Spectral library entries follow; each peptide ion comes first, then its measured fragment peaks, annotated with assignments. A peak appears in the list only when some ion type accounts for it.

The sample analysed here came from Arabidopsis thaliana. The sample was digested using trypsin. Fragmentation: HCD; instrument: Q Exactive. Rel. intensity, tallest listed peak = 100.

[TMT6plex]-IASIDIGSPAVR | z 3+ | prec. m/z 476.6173
[
- 141.10[6] [int PA-CO]
- 169.10[13] [int PA]
- 175.12[26] [y1]
- 201.12[19] [int SI]
- 221.64[11] [y4^2]
- 229.12[7] [int ID]
- 230.17[56] [tag ion]
- 257.16[8] [y2-NH3]
- 315.26[12] [a1]
- 343.25[27] [b1]
- 345.22[11] [y3]
- 414.29[26] [b2]
- 425.25[15] [y4-NH3]
- 442.27[34] [y4]
- 473.33[9] [a3]
- 483.31[15] [b3-H2O]
- 501.32[66] [b3]
- 529.31[15] [y5]
- 568.32[22] [y6-H2O]
- 569.31[6] [y6-H2O isotope]
- 586.32[63] [y6]
- 614.40[13] [b4]
- 615.41[7] [b4 isotope]
- 699.41[14] [y7]
- 729.43[100] [b5]
- 814.44[8] [y8]
]
Match probability: 0.99

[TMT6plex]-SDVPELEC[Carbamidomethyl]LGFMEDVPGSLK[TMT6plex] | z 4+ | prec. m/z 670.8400
[
- 120.08[38] [immonium F]
- 133.04[19] [immonium C(cam)]
- 155.08[18] [int PG]
- 171.11[6] [int LG]
- 199.11[6] [int PE-CO]
- 227.10[10] [int PE]
- 230.17[22] [tag ion]
- 242.11[12] [int PGS]
- 261.09[9] [int ME]
- 312.15[7] [int DVP]
- 331.14[10] [int C[Carbamidomethyl]LG]
- 356.73[8] [y5-H2O^2]
- 365.73[51] [y5^2]
- 376.12[19] [int MED]
- 376.27[47] [y1]
- 432.23[32] [b2]
- 489.36[19] [y2]
- 503.30[5] [a3]
- 531.30[60] [b3]
- 576.39[21] [y3]
- 633.41[48] [y4]
- 712.46[5] [y5-H2O]
- 729.39[8] [a5]
- 730.46[100] [y5]
- 757.39[75] [b5]
- 870.47[30] [b6]
- 999.52[31] [b7]
- 1159.55[12] [b8]
- 1329.65[7] [b10]
]
Match probability: 0.99